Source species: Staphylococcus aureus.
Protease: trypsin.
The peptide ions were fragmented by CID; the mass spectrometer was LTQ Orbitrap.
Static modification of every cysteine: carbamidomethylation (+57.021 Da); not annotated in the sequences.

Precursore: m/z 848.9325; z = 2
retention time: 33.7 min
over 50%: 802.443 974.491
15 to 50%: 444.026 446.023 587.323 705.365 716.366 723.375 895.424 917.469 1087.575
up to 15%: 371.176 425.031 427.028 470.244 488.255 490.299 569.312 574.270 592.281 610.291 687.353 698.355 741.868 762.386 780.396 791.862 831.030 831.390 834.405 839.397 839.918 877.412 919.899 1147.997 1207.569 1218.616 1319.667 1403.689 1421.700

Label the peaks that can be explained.
490.299 → y4
802.443 → y7
917.469 → y8
974.491 → y9
1087.575 → y10
1218.616 → y11
1319.667 → y12
741.868 → y13++
610.291 → b5
723.375 → b6
780.396 → b7
895.424 → b8
1207.569 → b11
1421.700 → b13
592.281 → b5-H2O
705.365 → b6-H2O
762.386 → b7-H2O
877.412 → b8-H2O
1403.689 → b13-H2O

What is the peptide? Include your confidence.
ITYTMIGDPSQTITR (prob. 99%)

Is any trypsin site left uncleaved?
None.